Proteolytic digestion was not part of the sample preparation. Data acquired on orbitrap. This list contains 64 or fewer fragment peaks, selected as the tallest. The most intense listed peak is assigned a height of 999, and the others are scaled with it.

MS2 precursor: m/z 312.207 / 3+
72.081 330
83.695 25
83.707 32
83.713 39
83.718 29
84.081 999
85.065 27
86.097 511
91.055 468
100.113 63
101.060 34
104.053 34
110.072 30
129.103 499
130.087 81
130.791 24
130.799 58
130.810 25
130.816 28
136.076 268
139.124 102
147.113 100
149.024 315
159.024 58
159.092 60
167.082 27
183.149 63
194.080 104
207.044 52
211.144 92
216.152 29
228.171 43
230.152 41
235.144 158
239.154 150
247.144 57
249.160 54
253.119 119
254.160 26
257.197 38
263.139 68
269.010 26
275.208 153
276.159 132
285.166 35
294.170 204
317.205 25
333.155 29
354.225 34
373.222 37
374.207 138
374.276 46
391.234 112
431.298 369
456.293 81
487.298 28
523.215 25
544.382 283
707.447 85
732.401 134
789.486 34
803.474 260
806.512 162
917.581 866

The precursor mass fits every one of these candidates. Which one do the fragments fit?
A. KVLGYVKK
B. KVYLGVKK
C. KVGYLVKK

Answer: B

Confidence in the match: 99%
Fragment ions:
imm(V)	72.081
imm(K-NH3)	84.081
imm(L/I)	86.097
y1-H2O	129.103
y1-NH3	130.087
imm(Y)	136.076
y1	147.113
b2-NH3	211.144
y4(2+)	216.152
b2	228.171
y2-H2O	257.197
y2	275.208
y6(2+)	354.225
b3-H2O	373.222
b3-NH3	374.207
y3	374.276
b3	391.234
y4	431.298
b4-NH3	487.298
y5	544.382
y6	707.447
y7-NH3	789.486
y7	806.512